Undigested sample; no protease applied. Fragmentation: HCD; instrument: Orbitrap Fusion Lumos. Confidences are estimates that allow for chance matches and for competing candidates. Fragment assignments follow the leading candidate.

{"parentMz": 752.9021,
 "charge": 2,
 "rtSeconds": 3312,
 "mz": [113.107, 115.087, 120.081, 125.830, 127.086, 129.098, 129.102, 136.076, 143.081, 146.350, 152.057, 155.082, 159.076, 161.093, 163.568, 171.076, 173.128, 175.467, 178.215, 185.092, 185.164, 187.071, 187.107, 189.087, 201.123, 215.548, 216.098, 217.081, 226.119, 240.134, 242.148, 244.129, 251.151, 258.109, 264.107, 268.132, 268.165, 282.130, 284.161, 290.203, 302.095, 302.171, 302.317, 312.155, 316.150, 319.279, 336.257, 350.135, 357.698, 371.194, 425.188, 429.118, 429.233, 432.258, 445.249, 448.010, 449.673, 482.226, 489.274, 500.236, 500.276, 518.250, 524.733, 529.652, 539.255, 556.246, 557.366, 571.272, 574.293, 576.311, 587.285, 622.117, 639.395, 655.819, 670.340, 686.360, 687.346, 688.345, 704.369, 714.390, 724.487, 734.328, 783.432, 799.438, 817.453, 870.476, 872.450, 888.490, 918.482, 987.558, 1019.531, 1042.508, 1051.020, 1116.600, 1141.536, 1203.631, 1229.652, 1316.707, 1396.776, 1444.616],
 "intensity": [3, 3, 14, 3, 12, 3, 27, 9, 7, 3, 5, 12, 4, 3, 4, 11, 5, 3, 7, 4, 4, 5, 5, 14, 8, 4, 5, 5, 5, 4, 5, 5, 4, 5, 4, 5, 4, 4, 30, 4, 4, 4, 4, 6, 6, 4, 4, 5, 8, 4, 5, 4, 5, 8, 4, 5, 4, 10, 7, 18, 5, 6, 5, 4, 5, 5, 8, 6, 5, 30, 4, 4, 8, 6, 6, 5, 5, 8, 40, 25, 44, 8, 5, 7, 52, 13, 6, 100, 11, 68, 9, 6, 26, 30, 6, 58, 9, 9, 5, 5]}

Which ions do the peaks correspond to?
int(GT) (159.076), a(2) (161.093), b(2)-H2O (171.076), b(2) (189.087), y(2)-H2O (201.123), int(QS) (216.098), int(SE) (217.081), int(LQ) (242.148), b(3)-H2O (284.161), b(3) (302.171), int(SEV) (316.150), b(4)-H2O (371.194), int(ISEV) (429.233), y(4) (432.258), y(5) (489.274), b(5)-H2O (500.236), b(5) (518.250), y(6) (576.311), b(7)-H2O (670.340), y(7)-H2O (686.360), y(7)-NH3 (687.346), b(7) (688.345), y(7) (704.369), b(8)-H2O (783.432), y(8)-H2O (799.438), y(8) (817.453), y(9)-H2O (870.476), y(9) (888.490), y(10) (987.558), y(11) (1116.600), y(12) (1203.631), b(12) (1229.652), y(13) (1316.707)

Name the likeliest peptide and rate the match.
  STISEVALQSGRGTV (very high)

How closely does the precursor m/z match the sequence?
From the calculated m/z, 752.9019, an error of +0.2 ppm follows.